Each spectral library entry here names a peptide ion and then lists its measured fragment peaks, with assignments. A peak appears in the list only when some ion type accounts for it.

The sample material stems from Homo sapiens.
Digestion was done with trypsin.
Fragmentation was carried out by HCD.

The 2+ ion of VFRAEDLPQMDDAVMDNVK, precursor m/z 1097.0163
#1 104.053: 48 = immonium M
#2 120.081: 67 = immonium F
#3 129.102: 148 = y1-H2O
#4 130.086: 164 = y1-NH3
#5 147.113: 319 = y1
#6 226.120: 41 = internal PQ
#7 246.181: 171 = y2
#8 247.145: 51 = b2
#9 343.198: 63 = y3-NH3
#10 360.224: 405 = y3
#11 458.233: 41 = y4-NH3
#12 475.253: 169 = y4
#13 587.215: 58 = internal PQMDD
#14 589.267: 48 = y5-NH3
#15 603.328: 84 = b5
#16 606.288: 306 = y5
#17 705.363: 84 = y6
#18 718.351: 1000 = b6
#19 744.843: 86 = b13 2+
#20 776.395: 252 = y7
#21 831.434: 810 = b7
#22 891.433: 174 = y8
#23 1006.440: 74 = y9
#24 1056.540: 190 = b9
#25 1088.022: 235 = p-H2O 2+
#26 1137.481: 63 = y10
#27 1187.585: 63 = b10
#28 1302.608: 255 = b11
#29 1362.597: 241 = y12
#30 1417.629: 279 = b12
#31 1475.705: 300 = y13
#32 1488.667: 170 = b13
#33 1587.742: 205 = b14
#34 1590.699: 66 = y14
#35 1719.775: 68 = y15
#36 1833.811: 92 = b16
ID confidence: 99%

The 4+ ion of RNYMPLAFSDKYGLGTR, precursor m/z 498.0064
#1 120.081: 218 = immonium F
#2 136.076: 112 = immonium Y
#3 183.149: 92 = internal PL-CO
#4 191.118: 105 = internal AF-CO
#5 211.145: 61 = internal PL
#6 219.114: 24 = internal AF
#7 244.130: 22 = internal DK
#8 282.182: 68 = internal PLA
#9 283.131: 103 = b4 2+
#10 331.161: 22 = internal SDK
#11 331.659: 230 = b5 2+
#12 333.191: 113 = y3
#13 397.730: 35 = y7 2+
#14 406.219: 71 = a3
#15 434.216: 516 = b3
#16 455.248: 26 = y8 2+
#17 455.748: 26 = y8 2+ iso1
#18 475.592: 171 = y13 3+
#19 475.922: 194 = y13 3+ iso1
#20 503.295: 207 = y5
#21 537.261: 108 = a4
#22 563.289: 28 = y10-H2O 2+
#23 565.257: 1000 = b4
#24 572.295: 648 = y10 2+
#25 598.809: 34 = y11-H2O 2+
#26 599.303: 28 = y11-NH3 2+
#27 607.813: 835 = y11 2+
#28 608.314: 904 = y11 2+ iso1
#29 664.355: 171 = y12 2+
#30 664.858: 270 = y12 2+ iso1
#31 666.363: 222 = y6
#32 712.881: 405 = y13 2+
#33 713.382: 449 = y13 2+ iso1
#34 747.400: 29 = a6
#35 775.392: 232 = b6
#36 794.444: 90 = y7
#37 846.433: 146 = b7
#38 996.511: 127 = y9
ID confidence: 99%

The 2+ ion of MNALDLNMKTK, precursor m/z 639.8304
#1 129.103: 226 = y1-H2O
#2 130.087: 67 = y1-NH3
#3 147.113: 59 = y1
#4 157.134: 72 = internal AL-CO
#5 158.092: 94 = internal NA-CO
#6 185.128: 51 = internal AL
#7 186.087: 77 = internal NA
#8 201.123: 22 = internal LD-CO
#9 218.096: 76 = a2
#10 228.134: 29 = internal LN
#11 229.064: 234 = b2-NH3
#12 229.118: 54 = internal LD
#13 230.150: 56 = y2-H2O
#14 246.091: 1000 = b2
#15 248.161: 186 = y2
#16 260.143: 77 = internal MK
#17 299.118: 30 = b3-H2O
#18 299.172: 81 = internal NAL
#19 300.101: 89 = b3-NH3
#20 300.153: 31 = internal ALD
#21 317.128: 915 = b3
#22 343.160: 153 = internal DLN
#23 359.176: 26 = internal LNM
#24 374.185: 28 = internal NMK
#25 376.255: 154 = y3
#26 414.195: 55 = internal NALD
#27 474.205: 29 = internal DLNM
#28 481.770: 80 = y8 2+
#29 507.297: 132 = y4
#30 517.288: 102 = y9 2+
#31 528.212: 31 = b5-NH3
#32 545.239: 78 = b5
#33 565.801: 54 = y10-NH3 2+
#34 574.310: 141 = y10 2+
#35 621.338: 213 = y5
#36 630.829: 48 = p-H2O 2+
#37 631.320: 126 = p-NH3 2+
#38 658.318: 29 = b6
#39 734.423: 290 = y6
#40 831.435: 64 = y7-H2O
#41 849.450: 780 = y7
#42 962.534: 455 = y8
#43 1016.544: 20 = y9-NH3
#44 1033.570: 382 = y9
#45 1130.590: 24 = y10-NH3
#46 1147.618: 118 = y10
ID confidence: 99%

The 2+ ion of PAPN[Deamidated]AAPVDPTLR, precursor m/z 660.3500
#1 141.103: 99 = a2
#2 169.098: 68 = b2
#3 175.119: 76 = y1
#4 213.087: 119 = internal PN[Deamidated]
#5 284.124: 249 = internal APN[Deamidated]
#6 312.155: 18 = internal PVD
#7 355.161: 141 = internal APN[Deamidated]A
#8 363.167: 12 = b4-H2O
#9 381.176: 20 = b4
#10 399.229: 21 = y7 2+
#11 434.204: 21 = b5-H2O
#12 468.297: 18 = y4-H2O
#13 469.281: 13 = y4-NH3
#14 486.305: 1000 = y4
#15 495.256: 15 = a6
#16 523.256: 15 = b6
#17 576.310: 16 = y11 2+
#18 601.332: 20 = y5
#19 780.427: 15 = y7-NH3
#20 797.453: 790 = y7
#21 868.488: 148 = y8
#22 939.528: 161 = y9
#23 1054.560: 51 = y10
#24 1151.609: 53 = y11
ID confidence: 99%